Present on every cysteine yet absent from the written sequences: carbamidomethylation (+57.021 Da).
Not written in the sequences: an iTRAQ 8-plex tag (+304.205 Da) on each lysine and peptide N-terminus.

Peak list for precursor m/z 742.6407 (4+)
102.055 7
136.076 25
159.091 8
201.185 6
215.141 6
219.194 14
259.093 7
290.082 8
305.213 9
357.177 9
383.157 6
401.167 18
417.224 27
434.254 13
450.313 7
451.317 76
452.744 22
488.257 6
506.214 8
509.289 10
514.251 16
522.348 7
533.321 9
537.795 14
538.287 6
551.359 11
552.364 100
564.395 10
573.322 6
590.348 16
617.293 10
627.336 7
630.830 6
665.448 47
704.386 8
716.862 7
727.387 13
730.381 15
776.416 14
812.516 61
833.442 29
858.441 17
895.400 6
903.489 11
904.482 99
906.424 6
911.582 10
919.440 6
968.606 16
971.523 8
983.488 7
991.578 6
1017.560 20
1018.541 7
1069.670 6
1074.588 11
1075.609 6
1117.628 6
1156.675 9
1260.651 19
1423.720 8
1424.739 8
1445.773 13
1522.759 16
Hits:
* EVGWGALGADYVCESTGVFLTK	0.99
Modifications: only the fixed ones | Molecular formula: C120[13C]14H207N31[15N]2O40S | Theoretical neutral mass: 2966.5309 Da | Precursor mass error: +0.9 ppm | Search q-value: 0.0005 | From protein: Glyceraldehyde-3-phosphate dehydrogenase (GapC1, Q9M7R4) | Organism: Phaeodactylum tricornutum | Precursor neutral mass: 2966.534 Da | Residues whose order the peaks leave open: A9-D10, C13-E14, S15-T16
Interpreted peaks: 552.36 = y2+, 904.48 = b6+, 451.32 = y1+, 812.52 = y4+, 665.45 = y3+, 833.44 = b5+, 136.08 = Y immonium, 1017.56 = b7+, 1260.65 = b10+, 968.61 = y6+, 590.35 = b3+, 1522.76 = b12+, 776.42 = b4+, 434.25 = b1+, 1445.77 = y10+, 1074.59 = b8+, 911.58 = y5+, 357.18 = LGAD internal, 305.21 = cleaved tag, 1156.68 = y8+, 533.32 = b2+, 290.08 = CE internal, 1423.72 = b11+, 159.09 = W immonium, 102.06 = E immonium

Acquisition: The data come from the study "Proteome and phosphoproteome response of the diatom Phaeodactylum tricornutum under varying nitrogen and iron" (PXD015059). The sample was taken from Phaeodactylum tricornutum. Experimental condition: material: cells. The protein sample was treated with trypsin for digestion. Analysis was carried out on LTQ Orbitrap Velos.